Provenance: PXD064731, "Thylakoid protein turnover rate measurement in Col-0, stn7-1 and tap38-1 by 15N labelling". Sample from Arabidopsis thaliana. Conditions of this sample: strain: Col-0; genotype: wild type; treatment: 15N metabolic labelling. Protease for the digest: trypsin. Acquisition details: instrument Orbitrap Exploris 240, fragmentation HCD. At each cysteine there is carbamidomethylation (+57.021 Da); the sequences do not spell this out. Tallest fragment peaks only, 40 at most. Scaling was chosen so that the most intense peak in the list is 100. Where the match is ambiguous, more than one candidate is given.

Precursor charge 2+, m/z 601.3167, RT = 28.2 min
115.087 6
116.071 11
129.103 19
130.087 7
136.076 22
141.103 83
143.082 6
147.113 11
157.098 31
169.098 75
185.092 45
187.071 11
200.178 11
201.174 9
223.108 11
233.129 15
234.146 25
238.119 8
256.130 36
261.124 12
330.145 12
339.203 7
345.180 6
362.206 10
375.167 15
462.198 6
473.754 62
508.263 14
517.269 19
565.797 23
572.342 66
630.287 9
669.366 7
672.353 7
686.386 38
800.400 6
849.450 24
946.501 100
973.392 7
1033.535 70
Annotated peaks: y1 at 147.11 | y2 at 234.15 | y3 at 362.21 | y5 at 572.34 | y6 at 686.39 | y7 at 849.45 | y8 at 946.50 | y8^2 at 473.75 | y9 at 1033.54 | y9^2 at 517.27 | y10^2 at 565.80 | b2 at 169.10 | b3 at 256.13 | b6 at 630.29 | y1-H2O at 129.10 | y1-NH3 at 130.09 | y3-NH3 at 345.18 | y9-H2O^2 at 508.26 | b3-H2O at 238.12 | a2 at 141.10 | int. PS-CO at 157.10 | int. PS at 185.09 | int. PY-CO at 233.13 | int. PY at 261.12 | int. PLQ at 339.20 | int. PYN at 375.17 | int. SPYN at 462.20 | immonium Y at 136.08
Top candidate: APSPYNPLQSK
Chance of being right: 99%
Other possibilities: -
Modifications: none; Molecular formula: C54H84N14O17; Calculated monoisotopic mass: 1200.6139 Da; Mass error: +4.1 ppm; Share of listed intensity explained: 89%; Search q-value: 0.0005; Precursor neutral mass: 1200.619 Da; Order taken from the database: P7-L8